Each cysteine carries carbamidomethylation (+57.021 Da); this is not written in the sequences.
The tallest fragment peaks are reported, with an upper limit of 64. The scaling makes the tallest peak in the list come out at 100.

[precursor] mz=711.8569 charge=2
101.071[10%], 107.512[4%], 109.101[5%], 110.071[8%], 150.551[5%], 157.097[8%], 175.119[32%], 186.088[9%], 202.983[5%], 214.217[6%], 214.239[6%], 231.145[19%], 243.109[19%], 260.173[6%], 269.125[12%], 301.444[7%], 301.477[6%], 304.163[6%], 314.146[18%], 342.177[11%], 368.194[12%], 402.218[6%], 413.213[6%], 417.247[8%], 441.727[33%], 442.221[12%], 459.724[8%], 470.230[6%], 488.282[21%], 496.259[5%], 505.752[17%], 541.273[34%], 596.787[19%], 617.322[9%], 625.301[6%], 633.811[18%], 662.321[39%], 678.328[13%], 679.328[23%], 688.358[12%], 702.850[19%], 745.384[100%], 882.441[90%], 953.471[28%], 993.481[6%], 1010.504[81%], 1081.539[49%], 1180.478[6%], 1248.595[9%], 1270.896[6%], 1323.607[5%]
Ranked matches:
- VGGQAGAHGAEALER [99%]
Modifications: none | Error: -1.3 ppm | Cleavages seen: 13 of 14 | Neutral mass: 1421.699 Da | Order not fixed by the main ion series: G3-Q4
Matched peaks: y1 at 175.119; y2 at 304.163; y3 at 417.247; y4 at 488.282; y5 at 617.322; y6 at 688.358; y7 at 745.384; y8 at 882.441; y8(2+) at 441.727; y9 at 953.471; y10 at 1010.504; y10(2+) at 505.752; y11 at 1081.539; y13(2+) at 633.811; y14(2+) at 662.321; b2 at 157.097; b4 at 342.177; b5 at 413.213; b6 at 470.230; b7 at 541.273; b8 at 678.328; b14 at 1248.595; y10-NH3 at 993.481; y12-NH3(2+) at 596.787; y13-NH3(2+) at 625.301; prec-H2O(2+) at 702.850; internal GQ at 186.088; internal GGQ at 243.109; internal GGQA at 314.146; immonium Q at 101.071; immonium H at 110.071

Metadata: Material from Sus scrofa domesticus was analysed. Proteolysis was carried out with trypsin. Precursors were fragmented using HCD; instrument: Q Exactive HF.